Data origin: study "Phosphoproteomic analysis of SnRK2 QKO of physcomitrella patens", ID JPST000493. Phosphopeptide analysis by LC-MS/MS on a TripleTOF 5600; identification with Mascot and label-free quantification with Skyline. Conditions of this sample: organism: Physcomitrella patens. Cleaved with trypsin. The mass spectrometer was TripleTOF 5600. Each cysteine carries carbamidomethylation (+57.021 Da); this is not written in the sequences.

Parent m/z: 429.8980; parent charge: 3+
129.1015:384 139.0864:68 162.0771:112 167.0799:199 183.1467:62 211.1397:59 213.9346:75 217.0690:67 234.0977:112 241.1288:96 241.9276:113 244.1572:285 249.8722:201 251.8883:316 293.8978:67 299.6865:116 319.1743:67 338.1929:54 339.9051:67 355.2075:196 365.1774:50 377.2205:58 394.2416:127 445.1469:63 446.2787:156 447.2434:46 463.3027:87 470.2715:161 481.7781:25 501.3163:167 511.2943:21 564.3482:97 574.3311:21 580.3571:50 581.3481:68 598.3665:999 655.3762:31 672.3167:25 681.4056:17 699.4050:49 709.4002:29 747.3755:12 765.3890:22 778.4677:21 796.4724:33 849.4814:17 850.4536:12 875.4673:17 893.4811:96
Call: KVPS(+79.97)PTPTRPK [98%]
Formula: C54H95N16O18P
Matched intensity: 43%
Bond coverage: 4 of 10
Measured neutral mass: 1286.672 Da
Labelled peaks:
  129.1015 y1-18
  299.6865 y5^2+
  355.2075 int PTR
  394.2416 b4-98
  481.7781 y9-98^2+
  501.3163 y4
  580.3571 y5-18
  581.3481 y5-17
  598.3665 y5
  672.3167 b6-18
  681.4056 y6-18
  699.4050 y6
  778.4677 y7-18
  796.4724 y7